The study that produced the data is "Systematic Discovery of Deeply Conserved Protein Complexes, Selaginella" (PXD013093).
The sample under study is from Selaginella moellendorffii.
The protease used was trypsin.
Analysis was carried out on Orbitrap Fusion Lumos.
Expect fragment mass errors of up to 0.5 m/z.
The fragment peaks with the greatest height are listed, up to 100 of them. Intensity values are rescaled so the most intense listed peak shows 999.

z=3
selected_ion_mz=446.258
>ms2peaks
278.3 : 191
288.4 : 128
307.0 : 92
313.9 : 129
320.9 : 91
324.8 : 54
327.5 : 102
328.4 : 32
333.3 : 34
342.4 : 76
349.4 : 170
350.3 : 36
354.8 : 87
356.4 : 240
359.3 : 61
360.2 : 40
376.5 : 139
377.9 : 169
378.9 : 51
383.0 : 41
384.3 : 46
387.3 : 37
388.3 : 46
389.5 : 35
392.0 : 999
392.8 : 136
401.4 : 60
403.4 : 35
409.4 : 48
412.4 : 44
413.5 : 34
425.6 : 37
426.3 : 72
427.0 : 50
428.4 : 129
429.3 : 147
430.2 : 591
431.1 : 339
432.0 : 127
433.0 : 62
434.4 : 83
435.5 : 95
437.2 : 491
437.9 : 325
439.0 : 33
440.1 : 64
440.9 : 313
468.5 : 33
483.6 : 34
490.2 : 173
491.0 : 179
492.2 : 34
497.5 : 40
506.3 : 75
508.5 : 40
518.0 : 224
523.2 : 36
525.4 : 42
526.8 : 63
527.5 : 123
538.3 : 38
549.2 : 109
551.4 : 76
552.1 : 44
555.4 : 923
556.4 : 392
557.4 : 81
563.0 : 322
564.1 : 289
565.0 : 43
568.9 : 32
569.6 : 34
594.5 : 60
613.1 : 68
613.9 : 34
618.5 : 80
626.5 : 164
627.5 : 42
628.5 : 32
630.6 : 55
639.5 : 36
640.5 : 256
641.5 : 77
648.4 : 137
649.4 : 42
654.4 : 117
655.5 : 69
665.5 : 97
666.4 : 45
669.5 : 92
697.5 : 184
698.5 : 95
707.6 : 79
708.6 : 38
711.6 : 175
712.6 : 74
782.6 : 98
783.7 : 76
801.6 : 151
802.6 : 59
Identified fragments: y3 +PDK 359.3 | y5 +PV 555.4 | y6 +A 626.5 | y6 2+ 313.9 | y7 +A 697.5 | y7 2+ 349.4 | b5 527.5 | b6 +I 640.5 | b6 2+ 320.9 | b7 +A 711.6 | b7 2+ 356.4 | b8 +A 782.6 | b8 2+ 392.0 | a4 428.4 | y5 13C 556.4 | y6 13C 627.5 | b6 13C 641.5 | y7 13C 698.5 | b7 13C 712.6
Putative peptide: ARLDAIAAPVPDK (prob. 99%)
PTMs: none
Explained intensity: 36%
Cleavages seen: 5 of 12
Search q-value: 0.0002
Protein: ATP synthase CF1 epsilon chain (atpE, C7B2G0)
Location: 125-137
Measured neutral mass: 1335.752 Da